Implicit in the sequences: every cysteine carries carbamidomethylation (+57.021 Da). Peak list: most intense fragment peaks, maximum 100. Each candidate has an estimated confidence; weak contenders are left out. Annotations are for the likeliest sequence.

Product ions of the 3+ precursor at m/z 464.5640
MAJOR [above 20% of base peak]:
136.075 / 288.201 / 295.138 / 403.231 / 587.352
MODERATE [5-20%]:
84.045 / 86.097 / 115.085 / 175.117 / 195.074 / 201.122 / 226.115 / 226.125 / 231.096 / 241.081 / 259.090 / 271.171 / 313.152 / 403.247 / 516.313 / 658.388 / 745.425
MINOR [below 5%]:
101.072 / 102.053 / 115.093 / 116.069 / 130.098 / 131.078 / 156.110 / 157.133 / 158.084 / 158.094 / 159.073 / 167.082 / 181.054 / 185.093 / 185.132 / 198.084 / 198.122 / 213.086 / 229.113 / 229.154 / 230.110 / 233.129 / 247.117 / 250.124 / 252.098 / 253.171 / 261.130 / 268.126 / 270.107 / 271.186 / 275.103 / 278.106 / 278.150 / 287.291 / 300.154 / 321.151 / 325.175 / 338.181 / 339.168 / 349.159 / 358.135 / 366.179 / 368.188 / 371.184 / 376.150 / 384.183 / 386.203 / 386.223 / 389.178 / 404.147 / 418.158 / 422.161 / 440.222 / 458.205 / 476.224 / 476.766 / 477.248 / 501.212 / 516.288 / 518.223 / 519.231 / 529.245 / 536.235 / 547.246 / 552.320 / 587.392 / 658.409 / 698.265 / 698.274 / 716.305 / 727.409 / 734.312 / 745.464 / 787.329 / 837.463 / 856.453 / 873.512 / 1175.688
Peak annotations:
| m/z | ion |
|---|---|
| 288.201 | y2 |
| 587.352 | y5 |
| 295.138 | internal PQS-H2O |
| 136.075 | Imm-Y |
| 403.231 | y3 |
| 175.117 | y1 |
| 84.045 | Imm-E-H2O |
| 259.090 | b2 |
| 516.313 | y4 |
| 745.425 | y7 |
| 86.097 | Imm-L/I |
| 313.152 | internal PQS |
| 231.096 | a2 |
| 241.081 | b2-H2O |
| 658.388 | y6 |
| 422.161 | b3 |
| 404.147 | b3-H2O |
| 300.154 | internal AID |
| 856.453 | y8-NH3 |
| 101.072 | Imm-Q |
| 158.094 | y1-NH3 |
| 386.203 | y3-NH3 |
| 102.053 | a1 |
| 476.766 | y9-H2O++ |
| 477.248 | y9-NH3++ |
| 518.223 | internal EYPQ |
| 727.409 | y7-H2O |
| 787.329 | b7-H2O |
| 734.312 | b6 |
Assignment: EEYPQSAAIDLR [99%]
Mods: none
Mass error: -1.9 ppm
Share of listed intensity explained: 60%
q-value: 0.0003
Observed mass: 1390.670 Da
Stretches of unproven order: P4-Q5

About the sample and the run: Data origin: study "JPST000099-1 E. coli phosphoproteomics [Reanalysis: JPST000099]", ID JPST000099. The specimen is from Escherichia coli. Sample conditions: extract: phosphopeptide enrichment. The protein sample was treated with trypsin for digestion. Acquisition instrument: TripleTOF 5600.